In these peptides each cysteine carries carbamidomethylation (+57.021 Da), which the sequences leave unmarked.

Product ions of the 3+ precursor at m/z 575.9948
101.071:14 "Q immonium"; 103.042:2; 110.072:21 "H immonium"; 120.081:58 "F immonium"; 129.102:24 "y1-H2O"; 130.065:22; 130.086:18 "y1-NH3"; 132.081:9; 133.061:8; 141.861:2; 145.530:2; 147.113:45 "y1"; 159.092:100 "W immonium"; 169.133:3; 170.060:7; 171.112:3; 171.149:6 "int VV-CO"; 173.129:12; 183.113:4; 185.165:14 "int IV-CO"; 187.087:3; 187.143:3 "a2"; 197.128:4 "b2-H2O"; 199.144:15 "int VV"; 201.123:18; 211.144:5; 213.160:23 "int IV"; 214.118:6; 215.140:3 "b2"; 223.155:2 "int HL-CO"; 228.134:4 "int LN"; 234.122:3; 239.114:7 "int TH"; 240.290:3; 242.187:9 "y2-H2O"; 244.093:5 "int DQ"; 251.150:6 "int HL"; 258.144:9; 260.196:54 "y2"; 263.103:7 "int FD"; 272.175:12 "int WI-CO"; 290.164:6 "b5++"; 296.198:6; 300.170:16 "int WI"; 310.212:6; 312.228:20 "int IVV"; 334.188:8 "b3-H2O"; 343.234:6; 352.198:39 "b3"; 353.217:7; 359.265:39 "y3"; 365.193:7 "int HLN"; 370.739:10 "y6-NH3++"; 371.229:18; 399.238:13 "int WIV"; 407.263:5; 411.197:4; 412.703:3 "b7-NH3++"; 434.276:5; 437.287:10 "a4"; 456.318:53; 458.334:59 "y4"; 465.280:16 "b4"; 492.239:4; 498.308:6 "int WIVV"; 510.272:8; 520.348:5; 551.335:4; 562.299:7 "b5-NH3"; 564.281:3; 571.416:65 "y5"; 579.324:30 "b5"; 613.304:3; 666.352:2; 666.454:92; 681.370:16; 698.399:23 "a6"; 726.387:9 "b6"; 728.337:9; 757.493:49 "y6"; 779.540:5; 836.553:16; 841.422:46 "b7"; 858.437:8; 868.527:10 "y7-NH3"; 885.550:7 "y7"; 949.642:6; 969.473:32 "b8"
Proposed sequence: LTHLNFDQWIVVLK (99%)
Mods: none | Error: +0.7 ppm | Bond coverage: 12 of 13 | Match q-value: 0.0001 | Source protein: Calcium-transporting ATPase (atp2a1, Q642Z0) | Species: Danio rerio | Observed mass: 1724.963 Da

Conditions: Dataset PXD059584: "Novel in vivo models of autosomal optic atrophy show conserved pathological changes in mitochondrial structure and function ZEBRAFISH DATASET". Organism(s): Danio rerio. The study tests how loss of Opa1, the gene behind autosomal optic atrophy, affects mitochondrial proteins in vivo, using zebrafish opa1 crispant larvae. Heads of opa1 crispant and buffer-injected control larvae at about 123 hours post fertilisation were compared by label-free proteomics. Digestion of the proteins employed trypsin. Source instrument: Q Exactive. Multiply charged fragments may be listed at their singly charged m/z, since the data were charge-deconvoluted.